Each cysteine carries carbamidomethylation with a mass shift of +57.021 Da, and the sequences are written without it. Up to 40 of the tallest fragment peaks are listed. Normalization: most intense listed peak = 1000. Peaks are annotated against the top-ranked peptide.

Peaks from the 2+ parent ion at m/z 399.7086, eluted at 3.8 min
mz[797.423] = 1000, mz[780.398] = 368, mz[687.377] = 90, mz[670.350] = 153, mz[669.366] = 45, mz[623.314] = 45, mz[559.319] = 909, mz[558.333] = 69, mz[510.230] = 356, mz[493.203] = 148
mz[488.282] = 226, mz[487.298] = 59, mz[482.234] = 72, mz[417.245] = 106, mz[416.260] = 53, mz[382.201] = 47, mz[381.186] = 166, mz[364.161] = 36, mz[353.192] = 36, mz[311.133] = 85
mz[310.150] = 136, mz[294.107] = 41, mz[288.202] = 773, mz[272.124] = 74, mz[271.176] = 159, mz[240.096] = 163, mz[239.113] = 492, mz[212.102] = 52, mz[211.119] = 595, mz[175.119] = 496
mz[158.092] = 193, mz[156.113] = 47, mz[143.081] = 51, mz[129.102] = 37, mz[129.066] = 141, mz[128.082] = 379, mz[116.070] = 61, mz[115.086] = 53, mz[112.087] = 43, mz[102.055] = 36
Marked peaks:
mz,ion
175.119,y1 +R
288.202,y2 +L
417.245,y3 +E
488.282,y4 +A
559.319,y5 +A
687.377,y6 +Q
240.096,b2 +[Gln->pyro-Glu]-QQ
311.133,b3 +A
158.092,y1-NH3
271.176,y2-NH3
669.366,y6-H2O
670.350,y6-NH3
294.107,b3-NH3
364.161,b4-H2O
493.203,b5-H2O
212.102,a2
115.086,internal AA-CO
143.081,internal AA
272.124,internal AAE
102.055,immonium E
112.087,immonium R-NH3
Proposed peptide: [Gln->pyro-Glu]-QQAAELR
Conf.: 0.99
Also possible: none
Elemental formula: C33H55N11O12
Bonds covered: 6 of 6
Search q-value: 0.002
Measured neutral mass: 797.403 Da

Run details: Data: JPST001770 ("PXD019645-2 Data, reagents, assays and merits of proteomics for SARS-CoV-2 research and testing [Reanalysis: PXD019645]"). Proteolysis: trypsin. What were the spectra measured on? Orbitrap Fusion Lumos.